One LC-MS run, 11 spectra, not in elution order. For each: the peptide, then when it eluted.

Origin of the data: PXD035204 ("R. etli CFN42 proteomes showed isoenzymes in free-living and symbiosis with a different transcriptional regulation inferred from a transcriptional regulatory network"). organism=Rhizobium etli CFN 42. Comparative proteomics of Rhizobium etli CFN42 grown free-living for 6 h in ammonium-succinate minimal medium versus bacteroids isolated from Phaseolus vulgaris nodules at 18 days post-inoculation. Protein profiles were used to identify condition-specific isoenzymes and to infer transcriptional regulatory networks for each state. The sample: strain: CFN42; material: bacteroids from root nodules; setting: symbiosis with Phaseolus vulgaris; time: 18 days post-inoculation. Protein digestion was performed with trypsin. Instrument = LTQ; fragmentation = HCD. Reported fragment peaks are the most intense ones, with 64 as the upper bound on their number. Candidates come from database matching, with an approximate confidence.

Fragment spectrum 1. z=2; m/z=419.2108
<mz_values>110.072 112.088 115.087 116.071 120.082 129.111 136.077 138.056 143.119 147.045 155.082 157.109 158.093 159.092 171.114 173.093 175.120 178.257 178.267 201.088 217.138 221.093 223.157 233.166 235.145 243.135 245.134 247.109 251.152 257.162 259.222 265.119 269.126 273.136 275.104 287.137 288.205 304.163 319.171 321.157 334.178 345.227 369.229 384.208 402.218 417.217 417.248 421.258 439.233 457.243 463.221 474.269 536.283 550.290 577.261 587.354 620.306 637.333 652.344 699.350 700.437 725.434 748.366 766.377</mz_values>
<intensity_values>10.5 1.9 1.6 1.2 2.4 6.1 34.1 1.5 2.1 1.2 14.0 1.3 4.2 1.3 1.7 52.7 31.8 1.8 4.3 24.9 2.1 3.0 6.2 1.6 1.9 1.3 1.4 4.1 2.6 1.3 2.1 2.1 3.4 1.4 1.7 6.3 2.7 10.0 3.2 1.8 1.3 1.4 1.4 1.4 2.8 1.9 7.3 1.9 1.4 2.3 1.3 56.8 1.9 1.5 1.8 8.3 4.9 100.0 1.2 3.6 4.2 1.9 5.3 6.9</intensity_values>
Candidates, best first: {"AEYGIER": "99%"}
Marked peaks: y1 = 175.120 | y2 = 304.163 | y3 = 417.248 | y4 = 474.269 | y5 = 637.333 | y5 2+ = 319.171 | y6 = 766.377 | b2 = 201.088 | y1-H2O = 157.109 | y1-NH3 = 158.093 | y2-NH3 = 287.137 | y4-NH3 = 457.243 | y5-NH3 = 620.306 | y6-H2O = 748.366 | a2 = 173.093 | GI-CO internal = 143.119 | GI internal = 171.114 | YG internal = 221.093 | IE internal = 243.135 | YGI internal = 334.178 | EYGI internal = 463.221 | imm. R-NH3 = 112.088 | imm. Y = 136.077
RT (min): 42.2

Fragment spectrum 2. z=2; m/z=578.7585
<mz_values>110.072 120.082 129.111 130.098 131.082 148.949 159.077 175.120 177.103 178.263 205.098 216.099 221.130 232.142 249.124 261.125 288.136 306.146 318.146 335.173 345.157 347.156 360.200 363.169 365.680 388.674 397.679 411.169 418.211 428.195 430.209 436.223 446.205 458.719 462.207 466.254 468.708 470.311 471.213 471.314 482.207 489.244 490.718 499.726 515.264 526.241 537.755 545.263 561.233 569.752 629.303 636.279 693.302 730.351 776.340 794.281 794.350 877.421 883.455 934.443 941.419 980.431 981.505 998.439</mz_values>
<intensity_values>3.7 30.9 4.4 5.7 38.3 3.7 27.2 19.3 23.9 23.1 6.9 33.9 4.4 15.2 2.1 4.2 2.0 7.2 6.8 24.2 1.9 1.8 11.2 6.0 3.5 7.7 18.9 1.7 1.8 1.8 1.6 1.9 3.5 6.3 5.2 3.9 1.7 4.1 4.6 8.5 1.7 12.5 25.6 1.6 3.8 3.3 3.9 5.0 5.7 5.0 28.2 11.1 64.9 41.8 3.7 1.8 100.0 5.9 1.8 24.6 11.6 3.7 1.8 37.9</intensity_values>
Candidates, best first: {"SAGFTGM[Oxidation]EQGR": "99%"}
Marked peaks: y1 = 175.120 | y2 = 232.142 | y3 = 360.200 | y4 = 489.244 | y5 = 636.279 | y6 = 693.302 | y6 2+ = 347.156 | y7 = 794.350 | y7 2+ = 397.679 | y8 = 941.419 | y8 2+ = 471.213 | y9 = 998.439 | y9 2+ = 499.726 | b2 = 159.077 | b3 = 216.099 | b4 = 363.169 | y6-CH4SO = 629.303 | y7-CH4SO = 730.351 | y7-H2O = 776.340 | y7-CH4SO 2+ = 365.680 | y7-H2O 2+ = 388.674 | y8-CH4SO = 877.421 | y8-H2O 2+ = 462.207 | y9-CH4SO = 934.443 | y9-H2O = 980.431 | y9-H2O 2+ = 490.718 | y10-H2O 2+ = 526.241 | b4-H2O = 345.157 | b5-H2O = 446.205 | a2 = 131.082 | a4 = 335.173 | parent-H2O 2+ = 569.752 | GF-CO internal = 177.103 | GF internal = 205.098 | FT-CO internal = 221.130 | FT internal = 249.124 | GFT-H2O internal = 288.136 | GFT internal = 306.146 | imm. F = 120.082
RT (min): 35.1

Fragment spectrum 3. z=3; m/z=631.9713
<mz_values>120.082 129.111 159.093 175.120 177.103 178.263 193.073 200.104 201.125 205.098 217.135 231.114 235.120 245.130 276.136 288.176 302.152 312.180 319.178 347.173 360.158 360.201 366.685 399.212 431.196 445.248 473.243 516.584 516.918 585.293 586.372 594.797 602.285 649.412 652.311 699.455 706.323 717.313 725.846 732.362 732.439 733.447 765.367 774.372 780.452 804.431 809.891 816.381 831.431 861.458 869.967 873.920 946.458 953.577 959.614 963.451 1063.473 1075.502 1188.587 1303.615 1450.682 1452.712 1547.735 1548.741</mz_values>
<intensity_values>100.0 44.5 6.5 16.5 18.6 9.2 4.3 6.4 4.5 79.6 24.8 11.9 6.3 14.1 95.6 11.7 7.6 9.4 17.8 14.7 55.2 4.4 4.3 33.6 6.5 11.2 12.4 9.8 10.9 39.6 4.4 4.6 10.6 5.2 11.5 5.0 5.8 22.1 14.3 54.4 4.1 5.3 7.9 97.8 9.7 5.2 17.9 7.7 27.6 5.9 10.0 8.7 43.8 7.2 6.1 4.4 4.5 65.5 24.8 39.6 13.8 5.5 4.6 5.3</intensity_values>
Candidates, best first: {"FGAAPFDIEDVFWSHR": "99%"}
Marked peaks: y1 = 175.120 | y2 = 312.180 | y3 = 399.212 | y4 = 585.293 | y5 = 732.362 | y5 2+ = 366.685 | y6 = 831.431 | y7 = 946.458 | y8 = 1075.502 | y9 = 1188.587 | y9 2+ = 594.797 | y10 = 1303.615 | y10 2+ = 652.311 | y11 = 1450.682 | y11 2+ = 725.846 | y12 = 1547.735 | y12 2+ = 774.372 | y13 2+ = 809.891 | y15 2+ = 873.920 | b2 = 205.098 | b3 = 276.136 | b4 = 347.173 | b7 = 706.323 | b10 = 1063.473 | y12-H2O 2+ = 765.367 | a2 = 177.103 | a4 = 319.178 | GAA internal = 200.104 | PF-CO internal = 217.135 | PF internal = 245.130 | PFD internal = 360.158 | APFD internal = 431.196 | PFDI internal = 473.243 | PFDIE internal = 602.285 | PFDIED internal = 717.313 | imm. F = 120.082 | imm. W = 159.093 | y12 isotope = 1548.741
RT (min): 170.7

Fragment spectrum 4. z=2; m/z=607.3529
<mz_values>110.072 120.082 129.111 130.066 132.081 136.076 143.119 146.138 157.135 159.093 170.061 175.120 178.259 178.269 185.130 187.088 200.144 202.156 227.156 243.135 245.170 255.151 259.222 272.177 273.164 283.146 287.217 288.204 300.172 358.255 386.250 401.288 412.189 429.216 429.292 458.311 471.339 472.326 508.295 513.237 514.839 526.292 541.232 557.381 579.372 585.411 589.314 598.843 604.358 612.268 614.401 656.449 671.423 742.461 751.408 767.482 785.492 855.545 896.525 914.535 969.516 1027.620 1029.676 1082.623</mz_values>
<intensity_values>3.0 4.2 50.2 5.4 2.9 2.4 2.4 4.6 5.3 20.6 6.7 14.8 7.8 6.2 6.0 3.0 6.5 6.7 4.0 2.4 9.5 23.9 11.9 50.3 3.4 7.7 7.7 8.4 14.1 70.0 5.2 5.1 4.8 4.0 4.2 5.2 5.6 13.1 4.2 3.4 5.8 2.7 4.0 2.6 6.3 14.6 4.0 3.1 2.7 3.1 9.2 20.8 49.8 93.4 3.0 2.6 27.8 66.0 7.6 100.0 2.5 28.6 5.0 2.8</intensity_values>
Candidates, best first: {"WLEEALAIIR": "99%"}
Marked peaks: y1 = 175.120 | y2 = 288.204 | y3 = 401.288 | y4 = 472.326 | y5 = 585.411 | y6 = 656.449 | y7 = 785.492 | y8 = 914.535 | y9 = 1027.620 | b2 = 300.172 | b3 = 429.216 | y7-H2O = 767.482 | y8-H2O = 896.525 | a2 = 272.177 | parent-NH3 2+ = 598.843 | imm. W = 159.093
RT (min): 168.3

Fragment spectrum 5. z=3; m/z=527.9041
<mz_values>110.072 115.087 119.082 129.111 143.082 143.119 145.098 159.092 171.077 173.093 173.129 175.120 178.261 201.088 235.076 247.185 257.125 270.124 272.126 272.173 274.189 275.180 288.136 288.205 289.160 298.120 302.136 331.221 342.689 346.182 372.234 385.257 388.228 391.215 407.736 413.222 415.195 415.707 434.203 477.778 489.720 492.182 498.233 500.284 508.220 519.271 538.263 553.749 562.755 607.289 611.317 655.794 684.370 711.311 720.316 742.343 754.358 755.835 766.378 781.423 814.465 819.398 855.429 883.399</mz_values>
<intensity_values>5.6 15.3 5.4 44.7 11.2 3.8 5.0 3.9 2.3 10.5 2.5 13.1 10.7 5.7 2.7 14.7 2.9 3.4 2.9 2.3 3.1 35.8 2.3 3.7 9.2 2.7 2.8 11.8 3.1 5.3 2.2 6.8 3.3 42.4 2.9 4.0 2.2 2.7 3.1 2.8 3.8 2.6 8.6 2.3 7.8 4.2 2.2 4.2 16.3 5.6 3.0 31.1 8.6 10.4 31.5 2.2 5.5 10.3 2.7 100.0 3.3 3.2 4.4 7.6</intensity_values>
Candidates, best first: {"AAEWEQEEYDRR": "99%"}
Marked peaks: y1 = 175.120 | y2 = 331.221 | y6 2+ = 434.203 | y7 2+ = 498.233 | y8 2+ = 562.755 | y9 2+ = 655.794 | y10 2+ = 720.316 | y11 2+ = 755.835 | b2 = 143.082 | b3 = 272.126 | y7-NH3 2+ = 489.720 | y8-H2O 2+ = 553.749 | y10-H2O 2+ = 711.311 | a2 = 115.087 | imm. W = 159.092
RT (min): 55.2

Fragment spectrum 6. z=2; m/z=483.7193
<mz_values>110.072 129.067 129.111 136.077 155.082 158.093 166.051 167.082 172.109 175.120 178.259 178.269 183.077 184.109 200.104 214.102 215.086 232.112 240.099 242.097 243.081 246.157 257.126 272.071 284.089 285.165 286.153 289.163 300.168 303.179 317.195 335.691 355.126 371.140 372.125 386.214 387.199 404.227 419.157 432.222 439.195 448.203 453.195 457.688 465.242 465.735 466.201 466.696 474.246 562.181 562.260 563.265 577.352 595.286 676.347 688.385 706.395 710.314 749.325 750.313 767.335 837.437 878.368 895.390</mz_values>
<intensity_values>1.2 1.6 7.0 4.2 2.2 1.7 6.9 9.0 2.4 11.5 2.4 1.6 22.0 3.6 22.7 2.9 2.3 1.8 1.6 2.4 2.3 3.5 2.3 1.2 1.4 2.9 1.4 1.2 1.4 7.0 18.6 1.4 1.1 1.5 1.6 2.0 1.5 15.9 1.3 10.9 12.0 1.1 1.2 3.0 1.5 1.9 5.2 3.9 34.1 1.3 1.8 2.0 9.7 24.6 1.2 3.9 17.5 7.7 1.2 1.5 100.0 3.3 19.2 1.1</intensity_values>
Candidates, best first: {"AQGDYDAAR": "99%"}
Marked peaks: y1 = 175.120 | y2 = 246.157 | y3 = 317.195 | y4 = 432.222 | y5 = 595.286 | y6 = 710.314 | y7 = 767.335 | y8 = 895.390 | y8 2+ = 448.203 | b2 = 200.104 | b3 = 257.126 | y1-NH3 = 158.093 | y3-NH3 = 300.168 | y7-H2O = 749.325 | y7-NH3 = 750.313 | y8-NH3 = 878.368 | y8-H2O 2+ = 439.195 | b2-NH3 = 183.077 | b3-NH3 = 240.099 | b4-NH3 = 355.126 | a2 = 172.109 | imm. Y = 136.077
RT (min): 28.5

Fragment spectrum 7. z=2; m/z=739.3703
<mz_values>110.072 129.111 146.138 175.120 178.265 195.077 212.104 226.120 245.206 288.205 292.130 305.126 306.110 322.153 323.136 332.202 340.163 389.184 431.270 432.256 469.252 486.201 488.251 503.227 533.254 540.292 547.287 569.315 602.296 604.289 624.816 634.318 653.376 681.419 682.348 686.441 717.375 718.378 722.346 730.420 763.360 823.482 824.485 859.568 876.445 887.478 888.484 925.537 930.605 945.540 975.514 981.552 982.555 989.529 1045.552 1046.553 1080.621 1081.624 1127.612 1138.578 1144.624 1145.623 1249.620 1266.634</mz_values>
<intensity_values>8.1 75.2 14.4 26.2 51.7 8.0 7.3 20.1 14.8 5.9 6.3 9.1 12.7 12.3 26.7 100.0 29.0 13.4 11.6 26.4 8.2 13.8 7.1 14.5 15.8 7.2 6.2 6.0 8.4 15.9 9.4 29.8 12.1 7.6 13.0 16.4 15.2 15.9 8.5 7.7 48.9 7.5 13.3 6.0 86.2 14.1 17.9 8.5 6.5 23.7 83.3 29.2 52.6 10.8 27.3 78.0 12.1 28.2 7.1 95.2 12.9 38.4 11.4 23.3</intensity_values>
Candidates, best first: {"NPQYVLESDGSIR": "99%"}
Marked peaks: y1 = 175.120 | y2 = 288.205 | y4 = 432.256 | y5 = 547.287 | y6 = 634.318 | y7 = 763.360 | y8 = 876.445 | y9 = 975.514 | y10 = 1138.578 | y11 = 1266.634 | y12 2+ = 682.348 | b2 = 212.104 | b3 = 340.163 | b4 = 503.227 | b5 = 602.296 | y11-NH3 = 1249.620 | y11-H2O 2+ = 624.816 | b2-NH3 = 195.077 | b3-H2O = 322.153 | b3-NH3 = 323.136 | b4-NH3 = 486.201 | PQ internal = 226.120 | QY internal = 292.130 | PQY internal = 389.184 | PQYV internal = 488.251
RT (min): 91.0

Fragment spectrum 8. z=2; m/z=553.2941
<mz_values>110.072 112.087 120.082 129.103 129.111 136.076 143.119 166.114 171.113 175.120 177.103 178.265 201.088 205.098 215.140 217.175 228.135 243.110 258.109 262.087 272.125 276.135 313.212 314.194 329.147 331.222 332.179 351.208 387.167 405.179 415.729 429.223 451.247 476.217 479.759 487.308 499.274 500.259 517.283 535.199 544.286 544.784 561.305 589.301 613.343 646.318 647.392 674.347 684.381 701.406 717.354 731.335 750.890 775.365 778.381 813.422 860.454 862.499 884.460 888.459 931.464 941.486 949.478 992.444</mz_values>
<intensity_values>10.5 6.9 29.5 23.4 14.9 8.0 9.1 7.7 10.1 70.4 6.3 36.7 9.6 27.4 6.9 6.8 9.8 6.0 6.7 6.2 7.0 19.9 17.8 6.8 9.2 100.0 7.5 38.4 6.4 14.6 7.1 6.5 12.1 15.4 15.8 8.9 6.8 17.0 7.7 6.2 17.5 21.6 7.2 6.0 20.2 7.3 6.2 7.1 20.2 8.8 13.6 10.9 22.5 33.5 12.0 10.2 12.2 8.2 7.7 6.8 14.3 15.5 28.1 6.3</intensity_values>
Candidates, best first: {"FGAEALADRR": "99%"}
Marked peaks: y1 = 175.120 | y2 = 331.222 | y4 = 517.283 | y6 = 701.406 | y6 2+ = 351.208 | y7 2+ = 415.729 | y8 2+ = 451.247 | y9 2+ = 479.759 | b2 = 205.098 | b3 = 276.135 | b4 = 405.179 | b5 = 476.217 | b6 = 589.301 | b8 = 775.365 | b9 = 931.464 | y2-H2O = 313.212 | y2-NH3 = 314.194 | y3-NH3 = 429.223 | y4-H2O = 499.274 | y4-NH3 = 500.259 | y5-NH3 = 613.343 | y6-NH3 = 684.381 | y7-NH3 = 813.422 | y8-NH3 = 884.460 | y9-NH3 = 941.486 | b4-H2O = 387.167 | a2 = 177.103 | a6 = 561.305 | parent-H2O 2+ = 544.286 | parent-NH3 2+ = 544.784 | AE internal = 201.088 | GAE internal = 258.109 | AEA internal = 272.125 | GAEA internal = 329.147 | imm. R-NH3 = 112.087 | imm. F = 120.082
RT (min): 52.1

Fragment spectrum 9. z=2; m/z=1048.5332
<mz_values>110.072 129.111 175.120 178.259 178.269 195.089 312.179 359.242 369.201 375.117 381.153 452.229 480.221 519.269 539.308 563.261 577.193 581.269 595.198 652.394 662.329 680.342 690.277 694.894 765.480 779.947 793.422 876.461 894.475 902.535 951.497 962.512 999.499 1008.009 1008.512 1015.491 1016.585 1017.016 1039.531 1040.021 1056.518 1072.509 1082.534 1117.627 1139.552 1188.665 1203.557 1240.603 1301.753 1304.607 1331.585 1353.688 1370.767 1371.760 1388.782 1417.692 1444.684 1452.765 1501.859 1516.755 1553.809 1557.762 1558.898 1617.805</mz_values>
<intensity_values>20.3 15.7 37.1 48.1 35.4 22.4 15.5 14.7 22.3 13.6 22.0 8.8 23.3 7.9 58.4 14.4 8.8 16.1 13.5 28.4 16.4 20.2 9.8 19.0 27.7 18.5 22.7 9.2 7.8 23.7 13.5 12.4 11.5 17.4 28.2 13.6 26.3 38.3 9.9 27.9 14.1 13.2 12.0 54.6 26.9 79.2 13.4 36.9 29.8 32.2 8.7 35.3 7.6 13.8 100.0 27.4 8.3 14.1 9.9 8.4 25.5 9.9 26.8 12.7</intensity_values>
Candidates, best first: {"GDDSYGISLATNHLIGLGHR": "99%"}
Marked peaks: y1 = 175.120 | y2 = 312.179 | y3 = 369.201 | y5 = 539.308 | y6 = 652.394 | y7 = 765.480 | y8 = 902.535 | y9 = 1016.585 | y10 = 1117.627 | y11 = 1188.665 | y12 = 1301.753 | y13 = 1388.782 | y13 2+ = 694.894 | y14 = 1501.859 | y15 = 1558.898 | y15 2+ = 779.947 | y18 2+ = 962.512 | b4 = 375.117 | b6 = 595.198 | b13 = 1331.585 | b14 = 1444.684 | b15 = 1557.762 | y13-H2O = 1370.767 | y13-NH3 = 1371.760 | b6-H2O = 577.193 | b7-H2O = 690.277 | parent-H2O 2+ = 1039.531 | parent-NH3 2+ = 1040.021 | imm. H = 110.072
Probable co-eluting peptide: HGGEVTVLTM[Oxidation]GPPMAEDALR (2+), giving b2 = 195.089 | y3 = 359.242 | b4 = 381.153 | b5 = 480.221 | b6 = 581.269 | b7 = 680.342 | b8 = 793.422 | b9 = 894.475 | y9 = 999.499 | y10 = 1056.518 | y11 = 1203.557 | y12 = 1304.607 | y13 = 1417.692 | y14 = 1516.755 | y15 = 1617.805
RT (min): 125.6

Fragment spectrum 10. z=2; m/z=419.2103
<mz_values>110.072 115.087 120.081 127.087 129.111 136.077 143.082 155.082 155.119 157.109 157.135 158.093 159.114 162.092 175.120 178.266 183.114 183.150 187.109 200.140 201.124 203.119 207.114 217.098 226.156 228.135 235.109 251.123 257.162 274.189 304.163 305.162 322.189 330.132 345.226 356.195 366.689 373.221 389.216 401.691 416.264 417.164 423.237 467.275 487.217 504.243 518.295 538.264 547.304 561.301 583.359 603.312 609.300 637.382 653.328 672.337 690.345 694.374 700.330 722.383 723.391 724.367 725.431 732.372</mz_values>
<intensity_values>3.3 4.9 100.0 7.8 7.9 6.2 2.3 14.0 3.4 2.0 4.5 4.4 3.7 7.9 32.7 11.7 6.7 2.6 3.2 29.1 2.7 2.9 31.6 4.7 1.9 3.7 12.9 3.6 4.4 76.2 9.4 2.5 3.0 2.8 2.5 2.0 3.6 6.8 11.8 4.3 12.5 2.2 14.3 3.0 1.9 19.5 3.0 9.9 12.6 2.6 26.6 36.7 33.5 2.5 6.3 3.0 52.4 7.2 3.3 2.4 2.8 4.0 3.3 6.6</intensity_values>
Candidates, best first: {"FSVDDVR": "99%"}
Marked peaks: y1 = 175.120 | y2 = 274.189 | y3 = 389.216 | y4 = 504.243 | y5 = 603.312 | y6 = 690.345 | b2 = 235.109 | y1-H2O = 157.109 | y1-NH3 = 158.093 | y2-NH3 = 257.162 | y4-NH3 = 487.217 | y6-H2O = 672.337 | b2-H2O = 217.098 | a2 = 207.114 | SV-CO internal = 159.114 | SV internal = 187.109 | VDD internal = 330.132 | SVDD internal = 417.164 | imm. F = 120.081
RT (min): 68.6

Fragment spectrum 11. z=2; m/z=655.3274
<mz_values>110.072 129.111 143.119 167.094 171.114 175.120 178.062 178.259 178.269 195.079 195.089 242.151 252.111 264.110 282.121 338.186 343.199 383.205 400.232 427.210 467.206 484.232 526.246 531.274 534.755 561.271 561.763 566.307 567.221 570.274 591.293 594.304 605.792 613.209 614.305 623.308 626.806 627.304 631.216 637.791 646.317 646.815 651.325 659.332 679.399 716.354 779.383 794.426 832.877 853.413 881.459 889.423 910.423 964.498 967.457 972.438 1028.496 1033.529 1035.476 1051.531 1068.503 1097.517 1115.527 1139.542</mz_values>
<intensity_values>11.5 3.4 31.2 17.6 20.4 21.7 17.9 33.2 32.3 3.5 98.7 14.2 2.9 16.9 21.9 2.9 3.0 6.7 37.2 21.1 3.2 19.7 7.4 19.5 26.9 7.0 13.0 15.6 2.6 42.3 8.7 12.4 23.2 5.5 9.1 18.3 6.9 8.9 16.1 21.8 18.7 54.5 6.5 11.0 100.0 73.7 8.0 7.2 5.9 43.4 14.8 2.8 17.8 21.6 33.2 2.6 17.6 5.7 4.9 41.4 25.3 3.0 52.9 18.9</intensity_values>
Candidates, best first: {"GIATNHGQMPQR": "99%"}
Marked peaks: y1 = 175.120 | y3 = 400.232 | y4 = 531.274 | y5 = 659.332 | y6 = 716.354 | y7 = 853.413 | y7 2+ = 427.210 | y8 = 967.457 | y8 2+ = 484.232 | y9 = 1068.503 | y9 2+ = 534.755 | y10 = 1139.542 | y10 2+ = 570.274 | b2 = 171.114 | b3 = 242.151 | b4 = 343.199 | b6 = 594.304 | b7 = 651.325 | b8 = 779.383 | b9 = 910.423 | y3-NH3 = 383.205 | y9-NH3 2+ = 526.246 | y10-H2O 2+ = 561.271 | y10-NH3 2+ = 561.763 | a2 = 143.119 | a6 = 566.307 | parent-H2O 2+ = 646.317 | parent-NH3 2+ = 646.815 | HG-CO internal = 167.094 | HG internal = 195.089 | NH internal = 252.111 | imm. H = 110.072
RT (min): 34.5